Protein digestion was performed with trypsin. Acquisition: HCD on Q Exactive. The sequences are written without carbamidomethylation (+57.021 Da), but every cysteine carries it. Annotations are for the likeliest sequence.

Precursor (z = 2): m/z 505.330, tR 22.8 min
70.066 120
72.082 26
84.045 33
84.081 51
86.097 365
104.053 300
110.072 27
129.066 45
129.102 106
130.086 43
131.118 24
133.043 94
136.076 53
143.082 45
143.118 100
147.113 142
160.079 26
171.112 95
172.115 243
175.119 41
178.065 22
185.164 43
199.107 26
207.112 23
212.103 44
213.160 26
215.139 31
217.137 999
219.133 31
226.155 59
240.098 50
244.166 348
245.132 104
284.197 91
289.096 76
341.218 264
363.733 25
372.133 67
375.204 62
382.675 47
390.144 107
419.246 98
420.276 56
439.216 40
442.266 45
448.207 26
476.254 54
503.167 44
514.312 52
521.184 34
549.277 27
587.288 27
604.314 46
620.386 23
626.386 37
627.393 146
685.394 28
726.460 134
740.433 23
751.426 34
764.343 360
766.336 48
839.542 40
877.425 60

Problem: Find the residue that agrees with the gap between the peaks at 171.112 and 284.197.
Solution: The match is leucine or isoleucine (L/I): gap 113.085, residue mass 113.084.

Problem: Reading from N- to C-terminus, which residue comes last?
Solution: K = lysine.

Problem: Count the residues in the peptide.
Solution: Residues: 9.

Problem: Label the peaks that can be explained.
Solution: {"70.066": "imm. P", "72.082": "imm. V", "84.081": "imm. K-NH3", "86.097": "imm. L/I", "129.102": "y1-H2O", "130.086": "y1-NH3", "143.118": "a2", "147.113": "y1", "171.112": "b2", "226.155": "y2-H2O", "244.166": "y2", "284.197": "b3", "363.733": "y6++", "420.276": "y7++", "514.312": "y4", "627.393": "y5", "726.460": "y6", "839.542": "y7"}

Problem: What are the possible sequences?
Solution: GIIVLNRPK
Confidence: 0.99
Also possible: n/a
Likely interfering peptide: DGPNALTPPK/2 at m/z 505.27, with y3 341.218, y4 442.266, y6 626.386, y7 740.433